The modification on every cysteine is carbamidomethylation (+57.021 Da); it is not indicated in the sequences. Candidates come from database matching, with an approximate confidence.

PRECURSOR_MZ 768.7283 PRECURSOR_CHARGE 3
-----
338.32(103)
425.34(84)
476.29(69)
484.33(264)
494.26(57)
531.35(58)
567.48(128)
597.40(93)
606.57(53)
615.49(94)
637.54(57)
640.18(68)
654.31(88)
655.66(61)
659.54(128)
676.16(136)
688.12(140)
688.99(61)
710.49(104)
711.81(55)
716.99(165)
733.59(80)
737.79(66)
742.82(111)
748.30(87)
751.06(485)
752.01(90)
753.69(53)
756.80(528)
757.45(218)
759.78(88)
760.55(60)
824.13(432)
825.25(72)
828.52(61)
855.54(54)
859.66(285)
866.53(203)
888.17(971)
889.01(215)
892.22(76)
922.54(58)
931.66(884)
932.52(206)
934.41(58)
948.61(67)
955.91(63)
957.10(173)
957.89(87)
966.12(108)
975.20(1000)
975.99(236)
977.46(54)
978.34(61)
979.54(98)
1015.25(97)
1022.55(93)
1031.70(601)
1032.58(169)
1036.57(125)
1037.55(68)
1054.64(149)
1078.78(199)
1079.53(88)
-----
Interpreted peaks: y6 (676.16) | y7 +G (733.59) | y9 +ED (977.46) | y12 2+ +AIR (659.54) | y13 2+ +D (716.99) | y15 2+ +DV (824.13) | y16 2+ +A (859.66) | y17 2+ +G (888.17) | y18 2+ +S (931.66) | y19 2+ +S (975.20) | y20 2+ +L (1031.70) | y20 3+ (688.12) | y18-H2O 2+ (922.54) | y10 2+ or y16-H2O 3+ (567.48)
Assignment: ELLSSGADVDAIREDGATPLFK, probability 99%
Modified residues: none
Molecular formula: C100H162N26O36
Precursor mass error: -0.6 ppm
Cleavages seen: 11 of 21
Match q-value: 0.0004
Neutral mass: 2303.163 Da

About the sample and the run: Sample organism: Magallana gigas. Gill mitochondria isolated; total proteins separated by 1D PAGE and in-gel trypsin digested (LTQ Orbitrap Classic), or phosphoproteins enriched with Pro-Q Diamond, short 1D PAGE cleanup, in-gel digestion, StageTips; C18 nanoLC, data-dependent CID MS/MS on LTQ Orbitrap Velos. Experimental condition: material: gill mitochondria; extract: phosphoprotein-enriched mitochondrial proteins. The sample was digested using trypsin. Fragment masses are of low resolution, good to about 0.5 m/z.